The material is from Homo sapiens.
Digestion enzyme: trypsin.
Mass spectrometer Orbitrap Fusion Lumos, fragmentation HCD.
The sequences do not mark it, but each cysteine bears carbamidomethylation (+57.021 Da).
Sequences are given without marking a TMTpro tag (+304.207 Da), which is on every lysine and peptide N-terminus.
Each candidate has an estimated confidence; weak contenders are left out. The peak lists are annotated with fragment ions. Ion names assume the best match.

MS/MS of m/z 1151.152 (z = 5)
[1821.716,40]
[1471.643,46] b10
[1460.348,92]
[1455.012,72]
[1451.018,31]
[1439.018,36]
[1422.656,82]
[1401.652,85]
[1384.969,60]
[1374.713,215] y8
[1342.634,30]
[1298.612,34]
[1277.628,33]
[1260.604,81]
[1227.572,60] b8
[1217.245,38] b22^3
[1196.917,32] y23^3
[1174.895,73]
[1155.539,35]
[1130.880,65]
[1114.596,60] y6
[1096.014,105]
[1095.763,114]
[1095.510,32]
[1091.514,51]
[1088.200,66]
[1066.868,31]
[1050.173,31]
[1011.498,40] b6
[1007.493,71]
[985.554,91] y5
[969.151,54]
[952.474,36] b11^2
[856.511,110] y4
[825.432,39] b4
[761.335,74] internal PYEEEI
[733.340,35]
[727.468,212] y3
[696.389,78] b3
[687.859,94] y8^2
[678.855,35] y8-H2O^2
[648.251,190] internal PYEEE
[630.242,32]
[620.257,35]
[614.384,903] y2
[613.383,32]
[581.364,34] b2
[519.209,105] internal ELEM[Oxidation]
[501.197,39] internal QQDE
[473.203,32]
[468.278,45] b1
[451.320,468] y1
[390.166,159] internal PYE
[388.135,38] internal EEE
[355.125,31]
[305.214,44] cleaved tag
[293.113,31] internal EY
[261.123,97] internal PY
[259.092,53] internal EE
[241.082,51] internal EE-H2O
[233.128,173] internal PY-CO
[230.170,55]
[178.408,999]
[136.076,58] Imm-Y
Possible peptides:
1) YLDEGETDEDKMEEYKDELEM[Oxidation]QQDEENLPYEEEIYK (tentative)
2) YLDEGETDEDKM[Oxidation]EEYKDELEMQQDEENLPYEEEIYK (tentative)
Source protein: N(6)-adenosine-methyltransferase non-catalytic subunit METTL14 (METTL14, Q9HCE5)
Protein's organism: Homo sapiens
Neutral mass: 5750.724 Da